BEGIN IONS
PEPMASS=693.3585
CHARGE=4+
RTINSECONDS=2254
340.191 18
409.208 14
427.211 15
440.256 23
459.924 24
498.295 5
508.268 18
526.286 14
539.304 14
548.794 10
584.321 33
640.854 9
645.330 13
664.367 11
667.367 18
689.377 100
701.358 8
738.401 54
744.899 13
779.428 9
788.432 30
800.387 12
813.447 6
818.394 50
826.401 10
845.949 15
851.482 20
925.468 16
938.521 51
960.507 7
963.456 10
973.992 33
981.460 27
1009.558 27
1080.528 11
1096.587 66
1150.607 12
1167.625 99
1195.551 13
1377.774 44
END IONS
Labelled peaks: y5+ (539.304) | y6+ (667.367) | y7+ (738.401) | y8+ (851.482) | y9+ (938.521) | y10+ (1009.558) | y11+ (1096.587) | y11++ (548.794) | y12+ (1167.625) | y12++ (584.321) | y13++ (640.854) | y14+ (1377.774) | y14++ (689.377) | y14+++ (459.924) | y16++ (788.432) | y17++ (845.949) | b3+ (340.191) | b4+ (427.211) | b5+ (526.286) | b7+ (818.394) | b8+ (981.460) | b9+ (1080.528) | b10+ (1195.551) | y12-NH3+ (1150.607) | y16-H2O++ (779.428) | b4-H2O+ (409.208) | b5-H2O+ (508.268) | b7-H2O+ (800.387) | b8-H2O+ (963.456) | a5+ (498.295)
Proposed peptide: PIESVYEYVDPTPIASASIAQVHGAR
Reliability: 0.99
Mods: none | Explained intensity: 86% | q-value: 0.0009 | Measured neutral mass: 2769.405 Da | Order not shown by the fragments: P1-E3, Y6-E7, P11-T12, V22-R26

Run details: Biological source: Arabidopsis thaliana. The sample: strain: Col-0; time: 2.5 weeks growth; medium: soil, 16 hour photoperiod. Proteins were proteolysed with trypsin. The mass spectrometer was Q Exactive.